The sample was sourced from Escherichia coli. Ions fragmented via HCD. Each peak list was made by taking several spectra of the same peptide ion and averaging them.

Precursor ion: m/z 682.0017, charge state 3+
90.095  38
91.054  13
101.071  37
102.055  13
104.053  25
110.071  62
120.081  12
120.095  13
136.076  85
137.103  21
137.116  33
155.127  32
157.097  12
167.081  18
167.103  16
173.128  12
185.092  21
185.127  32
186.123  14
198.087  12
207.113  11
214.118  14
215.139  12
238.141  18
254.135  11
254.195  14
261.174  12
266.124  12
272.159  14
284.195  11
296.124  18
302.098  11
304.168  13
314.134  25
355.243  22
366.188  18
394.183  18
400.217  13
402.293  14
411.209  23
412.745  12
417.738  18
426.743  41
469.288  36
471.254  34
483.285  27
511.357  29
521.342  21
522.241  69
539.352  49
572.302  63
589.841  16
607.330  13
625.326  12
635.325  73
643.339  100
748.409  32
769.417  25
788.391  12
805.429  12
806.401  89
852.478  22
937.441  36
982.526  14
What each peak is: 185.13 y(1), 272.16 y(2), 400.22 y(3), 471.25 y(4), 572.30 y(5), 643.34 y(6), 806.40 y(7), 937.44 y(8), 394.18 b(4), 522.24 b(5), 635.33 b(6), 748.41 b(7), 805.43 b(8), 625.33 y(6)-18, 366.19 a(4), 607.33 a(6), 266.12 internal HQ, 284.20 internal IIG, 101.07 immonium Q, 104.05 immonium M, 110.07 immonium H, 136.08 immonium Y
First choice: AANHQIIGSSQMYATAQSR[+10.0083]
How sure: 99%
Modifications: a heavy SILAC label on R19
Elemental formula: C78[13C]6H136N24[15N]4O29S
Monoisotopic mass: 2042.9831 Da
Matched intensity: 51%
Source protein: UPF0339 protein YegP (yegP, P76402)
Protein positions: 72-90
Order taken from the database: A1-H4, S9-Q11